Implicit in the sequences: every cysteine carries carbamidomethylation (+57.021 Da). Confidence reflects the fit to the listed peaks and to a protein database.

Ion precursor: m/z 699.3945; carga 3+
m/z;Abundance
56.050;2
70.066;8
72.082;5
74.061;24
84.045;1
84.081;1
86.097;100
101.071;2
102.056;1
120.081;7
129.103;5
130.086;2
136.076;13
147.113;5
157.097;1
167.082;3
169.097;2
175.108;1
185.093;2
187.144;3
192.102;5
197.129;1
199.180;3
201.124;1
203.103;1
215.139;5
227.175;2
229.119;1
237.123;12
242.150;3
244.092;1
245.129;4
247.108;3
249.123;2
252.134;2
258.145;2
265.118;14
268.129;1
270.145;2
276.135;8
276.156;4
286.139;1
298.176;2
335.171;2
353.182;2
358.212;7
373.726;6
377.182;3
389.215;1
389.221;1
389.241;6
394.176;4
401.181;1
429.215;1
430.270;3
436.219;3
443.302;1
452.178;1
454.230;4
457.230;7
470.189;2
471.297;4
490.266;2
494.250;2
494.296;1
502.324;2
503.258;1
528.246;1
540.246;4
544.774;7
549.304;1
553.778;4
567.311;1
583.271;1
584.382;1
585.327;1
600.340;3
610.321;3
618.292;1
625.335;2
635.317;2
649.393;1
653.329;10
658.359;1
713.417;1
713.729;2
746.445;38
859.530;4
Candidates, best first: {"YTFQLPATTTLLPFIIEK": "99%"}
PTMs: none
Formula: C102H158N20O27
Error: +0.5 ppm
Cleavages seen: 10 of 17
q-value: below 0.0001
Protein: Riboflavin synthase (CNAG_03004, J9VHL7)
Neutral mass: 2095.162 Da
Residues the ladder does not order: Y1-T2, F3-Q4, P6-L11
Annotated peaks: 86.097 -> imm L/I | 746.445 -> y6 | 74.061 -> y1²⁺ | 265.118 -> b2 | 136.076 -> imm Y | 237.123 -> a2 | 653.329 -> b5 | 70.066 -> imm P | 276.135 -> int. FQ | 358.212 -> int. LPF | 120.081 -> imm F | 373.726 -> y6²⁺ | 389.241 -> y3 | 129.103 -> y1-H2O | 147.113 -> y1 | 215.139 -> int. TL | 540.246 -> b4 | 859.530 -> y7 | 394.176 -> b3-H2O | 471.297 -> int. LLPF | 245.129 -> int. PF | 276.156 -> y2 | 600.340 -> int. PFIIE | 247.108 -> b2-H2O | 187.144 -> int. TL-CO | 199.180 -> int. LL-CO | 430.270 -> y7²⁺ | 377.182 -> int. TFQ | 242.150 -> int. QL | 252.134 -> int. PAT-H2O | 169.097 -> int. PA | 185.093 -> int. TT-H2O | 635.317 -> b5-H2O | 270.145 -> int. PAT | 502.324 -> y4 | 258.145 -> y2-H2O | 490.266 -> int. TFQL | 130.086 -> y1-NH3 | 101.071 -> imm Q | 625.335 -> a5 | 249.123 -> int. TF | 227.175 -> int. LL | 197.129 -> int. TL-H2O | 84.045 -> imm E-H2O | 649.393 -> y5 | 102.056 -> imm E | 84.081 -> imm K-NH3 | 389.221 -> int. FQL | 585.327 -> int. PATTTL | 713.417 -> y13-H2O²⁺ | 175.108 -> int. TT-CO | 203.103 -> int. TT

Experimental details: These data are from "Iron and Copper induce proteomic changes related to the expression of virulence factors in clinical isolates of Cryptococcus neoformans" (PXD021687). The sample was prepared from Cryptococcus neoformans VNI. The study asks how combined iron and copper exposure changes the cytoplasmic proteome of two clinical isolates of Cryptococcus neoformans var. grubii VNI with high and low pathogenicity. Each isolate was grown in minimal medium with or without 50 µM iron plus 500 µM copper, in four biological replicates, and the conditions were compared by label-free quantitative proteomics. The digest was prepared with trypsin. MS used: Q Exactive HF.